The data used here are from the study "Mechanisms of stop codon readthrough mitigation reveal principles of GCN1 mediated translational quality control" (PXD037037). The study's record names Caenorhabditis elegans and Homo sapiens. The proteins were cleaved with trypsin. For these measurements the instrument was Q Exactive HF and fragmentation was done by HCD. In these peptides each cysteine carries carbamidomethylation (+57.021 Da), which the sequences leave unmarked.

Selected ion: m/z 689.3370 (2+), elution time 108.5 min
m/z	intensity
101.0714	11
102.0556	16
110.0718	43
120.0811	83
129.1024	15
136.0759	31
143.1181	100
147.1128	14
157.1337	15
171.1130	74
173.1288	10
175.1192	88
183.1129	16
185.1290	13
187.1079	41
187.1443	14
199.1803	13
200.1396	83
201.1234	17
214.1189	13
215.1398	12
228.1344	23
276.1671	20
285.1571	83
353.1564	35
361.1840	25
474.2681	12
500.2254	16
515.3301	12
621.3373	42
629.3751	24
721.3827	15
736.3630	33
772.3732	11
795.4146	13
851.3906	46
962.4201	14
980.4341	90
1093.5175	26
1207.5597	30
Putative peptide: AVNIEDDFIADR
Est. probability: 99%
Also possible: nothing close
Species: Caenorhabditis elegans
Precursor neutral mass: 1376.659 Da
Assignments: 175.1192 (y1); 361.1840 (y3); 474.2681 (y4); 621.3373 (y5); 736.3630 (y6); 851.3906 (y7); 980.4341 (y8); 1093.5175 (y9); 1207.5597 (y10); 171.1130 (b2); 285.1571 (b3); 962.4201 (y8-H2O); 143.1181 (a2); 157.1337 (int. IA-CO); 185.1290 (int. IA); 200.1396 (int. NI-CO); 214.1189 (int. VN); 228.1344 (int. NI); 102.0556 (Imm-E); 120.0811 (Imm-F)